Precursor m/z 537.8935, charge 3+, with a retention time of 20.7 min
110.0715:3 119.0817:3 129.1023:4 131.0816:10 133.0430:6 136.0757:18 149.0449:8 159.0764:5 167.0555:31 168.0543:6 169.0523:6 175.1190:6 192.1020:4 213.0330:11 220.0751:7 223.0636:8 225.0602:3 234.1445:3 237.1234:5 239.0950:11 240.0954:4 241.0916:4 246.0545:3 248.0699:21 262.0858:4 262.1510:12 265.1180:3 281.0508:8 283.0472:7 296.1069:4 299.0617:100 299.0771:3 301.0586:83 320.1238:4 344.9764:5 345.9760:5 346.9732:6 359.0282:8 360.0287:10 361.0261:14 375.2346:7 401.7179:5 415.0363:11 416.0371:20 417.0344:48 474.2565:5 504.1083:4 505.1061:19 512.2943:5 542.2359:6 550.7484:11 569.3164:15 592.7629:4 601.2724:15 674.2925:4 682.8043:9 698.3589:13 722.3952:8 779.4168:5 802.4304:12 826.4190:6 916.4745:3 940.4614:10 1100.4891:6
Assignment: SC(+57.02)YTC(+57.02)NQEGHISR - 99%
Modifications: carbamidomethylation on C2 and carbamidomethylation on C5; Calculated monoisotopic mass: 1610.6566 Da; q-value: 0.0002; Organism: Phaffia rhodozyma; Observed mass: 1610.659 Da
Peak assignments: 175.1190 -> y1 | 262.1510 -> y2 | 375.2346 -> y3 | 512.2943 -> y4 | 569.3164 -> y5 | 698.3589 -> y6 | 826.4190 -> y7 | 940.4614 -> y8 | 1100.4891 -> y9 | 550.7484 -> y9++ | 601.2724 -> y10++ | 682.8043 -> y11++ | 248.0699 -> b2 | 542.2359 -> y9-NH3++ | 592.7629 -> y10-NH3++ | 674.2925 -> y11-NH3++ | 220.0751 -> a2 | 110.0715 -> H immonium | 133.0430 -> C(cam) immonium | 136.0757 -> Y immonium

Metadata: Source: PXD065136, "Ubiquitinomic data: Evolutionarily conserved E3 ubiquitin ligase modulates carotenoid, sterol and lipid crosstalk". This sample is of Phaffia rhodozyma origin. Proteins were extracted from 12 h cultures in urea buffer, alkylated with iodoacetamide, digested with trypsin and desalted on C18. K-ε-GG peptides were enriched by antibody. Analysis used nanoLC C18 on a Q Exactive HF-X in positive mode, DDA top20 with HCD. Sample details: strain: CBS 6938; genotype: wild type; material: cells; time: 12 h culture; extract: K-ε-GG ubiquitin remnant peptide enrichment. Protease: trypsin. The instrument was Q Exactive HF-X, and the fragmentation method was HCD.